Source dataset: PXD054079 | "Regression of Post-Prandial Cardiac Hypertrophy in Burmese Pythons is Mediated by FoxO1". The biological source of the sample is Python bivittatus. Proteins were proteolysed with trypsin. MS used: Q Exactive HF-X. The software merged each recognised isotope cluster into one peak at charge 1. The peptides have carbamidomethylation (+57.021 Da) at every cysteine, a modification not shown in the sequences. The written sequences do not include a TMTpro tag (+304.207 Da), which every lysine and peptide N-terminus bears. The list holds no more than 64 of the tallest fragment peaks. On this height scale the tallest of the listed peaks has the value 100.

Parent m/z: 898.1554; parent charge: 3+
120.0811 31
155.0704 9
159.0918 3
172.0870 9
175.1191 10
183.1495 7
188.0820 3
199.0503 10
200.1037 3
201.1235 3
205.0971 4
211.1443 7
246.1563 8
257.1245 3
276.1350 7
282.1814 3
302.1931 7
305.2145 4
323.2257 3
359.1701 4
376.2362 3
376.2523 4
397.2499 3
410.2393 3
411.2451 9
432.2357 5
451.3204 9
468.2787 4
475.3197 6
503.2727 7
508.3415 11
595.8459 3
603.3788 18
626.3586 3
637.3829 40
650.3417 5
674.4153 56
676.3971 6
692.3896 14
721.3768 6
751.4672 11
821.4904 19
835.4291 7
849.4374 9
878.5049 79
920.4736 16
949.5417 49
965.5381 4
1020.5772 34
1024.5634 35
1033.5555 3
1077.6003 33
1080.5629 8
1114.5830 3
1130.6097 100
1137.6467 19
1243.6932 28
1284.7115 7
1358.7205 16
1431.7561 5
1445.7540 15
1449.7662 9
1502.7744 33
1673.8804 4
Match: AVQAFGAAGLGSDLPLAQAFAWAR - 0.99
Matched intensity: 72%
Bonds covered: 23 of 23
Precursor neutral mass: 2691.444 Da
Order taken from the database: none
Marked peaks:
- 1130.6097: y10
- 878.5049: b6
- 674.4153: b4
- 949.5417: b7
- 1020.5772: b8
- 1502.7744: y14
- 1077.6003: b9
- 120.0811: immonium F
- 1243.6932: y11
- 821.4904: b5
- 603.3788: b3
- 920.4736: y8
- 1358.7205: y12
- 1445.7540: y13
- 175.1191: y1
- 849.4374: y7
- 1449.7662: b13
- 246.1563: y2
- 183.1495: internal LP-CO
- 276.1350: internal AFG
- 503.2727: y4
- 211.1443: internal LP
- 475.3197: b2
- 721.3768: y6
- 650.3417: y5
- 432.2357: y3
- 1431.7561: b13-H2O
- 305.2145: whole tag
- 376.2523: b1
- 205.0971: internal FG
- 159.0918: immonium W
- 1033.5555: y9
- 282.1814: internal PLA
- 257.1245: internal GAAG
- 410.2393: internal PLAQ
- 200.1037: internal QA